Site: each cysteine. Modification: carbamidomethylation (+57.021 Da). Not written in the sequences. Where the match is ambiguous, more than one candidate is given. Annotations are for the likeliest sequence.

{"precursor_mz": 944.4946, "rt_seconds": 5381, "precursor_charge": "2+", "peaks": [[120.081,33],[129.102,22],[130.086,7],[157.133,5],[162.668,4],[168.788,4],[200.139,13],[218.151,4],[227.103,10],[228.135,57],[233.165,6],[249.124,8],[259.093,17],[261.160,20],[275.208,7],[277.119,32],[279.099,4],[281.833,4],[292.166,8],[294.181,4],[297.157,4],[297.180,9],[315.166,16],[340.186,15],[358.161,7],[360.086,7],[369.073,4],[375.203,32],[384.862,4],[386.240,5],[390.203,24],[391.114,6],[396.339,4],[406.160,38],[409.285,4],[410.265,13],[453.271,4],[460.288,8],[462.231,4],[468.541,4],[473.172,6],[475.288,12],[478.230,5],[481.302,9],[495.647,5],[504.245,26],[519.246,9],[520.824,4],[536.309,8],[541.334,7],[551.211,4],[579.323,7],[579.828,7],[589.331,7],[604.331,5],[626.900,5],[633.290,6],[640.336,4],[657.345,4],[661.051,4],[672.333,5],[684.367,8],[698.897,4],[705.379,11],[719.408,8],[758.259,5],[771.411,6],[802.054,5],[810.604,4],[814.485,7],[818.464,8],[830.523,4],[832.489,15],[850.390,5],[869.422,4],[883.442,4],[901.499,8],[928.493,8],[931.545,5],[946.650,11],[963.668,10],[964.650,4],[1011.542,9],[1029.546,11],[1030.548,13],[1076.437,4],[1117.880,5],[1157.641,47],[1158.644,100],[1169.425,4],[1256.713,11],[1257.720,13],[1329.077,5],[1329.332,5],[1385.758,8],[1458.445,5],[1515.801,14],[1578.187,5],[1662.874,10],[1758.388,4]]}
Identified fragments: y(10) 1157.641; F immonium 120.081; y(1)-H2O 129.102; y(11) isotope 1257.720; y(4) 475.288; y(6) 705.379; y(11) 1256.713; y(12) 1385.758; y(7) 818.464; y(10)²⁺ isotope 579.828; y(2) 275.208; y(10)²⁺ 579.323; y(1)-NH3 130.086; y(8) 931.545; y(5) 604.331; y(3)-H2O 386.240
Leading candidate: (+42.01)-ALFEEVPELLTEAEKK
Reliability: 0.90
Could also be: n/a
PTMs: acetylation on the N-terminus
Calculated mass: 1886.9877 Da
Precursor error: -6.9 ppm
Share of listed intensity explained: 20%
Protein: Bifunctional purine biosynthesis protein ATIC (ATIC, P31939)
Position in protein: 510-525
Species: Homo sapiens
Measured neutral mass: 1886.975 Da

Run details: The sample was obtained from Homo sapiens. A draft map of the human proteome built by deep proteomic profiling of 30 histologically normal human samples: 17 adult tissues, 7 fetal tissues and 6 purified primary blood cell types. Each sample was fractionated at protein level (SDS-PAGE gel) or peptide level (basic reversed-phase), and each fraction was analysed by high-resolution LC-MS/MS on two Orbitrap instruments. Experimental condition: clinical group: histologically normal; time: fetal; material: heart; extract: basic reversed-phase peptide fractionation; method: basic reversed-phase fractionation, LTQ Orbitrap Elite; fraction: 02. Digest: trypsin. Frag. method: HCD.